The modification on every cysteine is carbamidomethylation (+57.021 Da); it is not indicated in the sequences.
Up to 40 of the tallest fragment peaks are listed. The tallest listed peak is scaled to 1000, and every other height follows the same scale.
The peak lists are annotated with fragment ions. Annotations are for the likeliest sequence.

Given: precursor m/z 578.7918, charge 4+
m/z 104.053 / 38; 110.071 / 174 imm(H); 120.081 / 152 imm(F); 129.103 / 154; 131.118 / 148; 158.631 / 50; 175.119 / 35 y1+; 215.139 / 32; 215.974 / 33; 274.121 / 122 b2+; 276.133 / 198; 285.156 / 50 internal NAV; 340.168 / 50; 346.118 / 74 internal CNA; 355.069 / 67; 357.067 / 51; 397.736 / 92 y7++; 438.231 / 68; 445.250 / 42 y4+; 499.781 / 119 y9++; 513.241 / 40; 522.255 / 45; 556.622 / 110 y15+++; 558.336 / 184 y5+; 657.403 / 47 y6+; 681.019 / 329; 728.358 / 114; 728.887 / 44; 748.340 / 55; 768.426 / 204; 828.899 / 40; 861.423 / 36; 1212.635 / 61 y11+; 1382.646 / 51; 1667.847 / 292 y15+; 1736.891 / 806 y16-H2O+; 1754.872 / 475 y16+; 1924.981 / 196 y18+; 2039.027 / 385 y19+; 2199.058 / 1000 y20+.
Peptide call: ICNAVSPDKDVDGFHVINVGR
Chance of being right: 99%
Modifications: only the fixed ones
Backbone bonds with an ion: 12 of 20
From protein: Bifunctional methylenetetrahydrofolate dehydrogenase/cyclohydrolase, mitochondrial (MTHFD2, P13995)
Position in protein: 144-164

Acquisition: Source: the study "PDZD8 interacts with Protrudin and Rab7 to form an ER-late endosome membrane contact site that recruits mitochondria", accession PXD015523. Organism: Homo sapiens. Sample details: strain: HCT116; material: cells; treatment: DSP crosslinking; extract: immunoprecipitation, on-bead tryptic digest. The sample was digested using trypsin. Data acquired on Q Exactive Plus. Processing: isotope clusters collapsed and converted to charge 1; other peaks left as measured.